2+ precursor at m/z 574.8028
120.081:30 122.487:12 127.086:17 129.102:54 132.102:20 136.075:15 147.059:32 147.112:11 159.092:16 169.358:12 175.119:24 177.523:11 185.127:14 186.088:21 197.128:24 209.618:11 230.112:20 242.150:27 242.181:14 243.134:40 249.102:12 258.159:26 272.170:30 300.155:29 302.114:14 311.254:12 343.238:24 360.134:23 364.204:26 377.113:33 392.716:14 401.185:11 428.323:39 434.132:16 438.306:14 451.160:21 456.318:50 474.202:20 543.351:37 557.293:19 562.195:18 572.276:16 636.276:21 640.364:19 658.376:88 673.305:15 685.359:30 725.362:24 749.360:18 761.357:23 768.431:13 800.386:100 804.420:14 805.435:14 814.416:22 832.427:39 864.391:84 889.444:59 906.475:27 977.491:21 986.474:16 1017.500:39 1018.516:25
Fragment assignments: 132.102 (y1), 343.238 (b3), 456.318 (b4), 543.351 (b5), 658.376 (b6), 832.427 (b7), 889.444 (b8), 1017.500 (b9), 242.150 (y2-H2O), 243.134 (y2-NH3), 300.155 (y3-NH3), 474.202 (y4-NH3), 438.306 (b4-H2O), 640.364 (b6-H2O), 814.416 (b7-H2O), 428.323 (a4), 360.134 (int C(pam)GQ), 377.113 (int SDC(pam)), 434.132 (int SDC(pam)G)
Match: KITISDC(pam)GQL [0.90]
Calculated mass: 1147.5907 Da; Bonds covered: 7 of 9; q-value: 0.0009; Stretches of unproven order: K1-T3

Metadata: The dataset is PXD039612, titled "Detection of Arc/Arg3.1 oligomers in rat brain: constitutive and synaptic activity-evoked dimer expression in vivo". organism=Rattus norvegicus. The digestion used trypsin. Which instrument and fragmentation? Orbitrap Exploris 480 and HCD.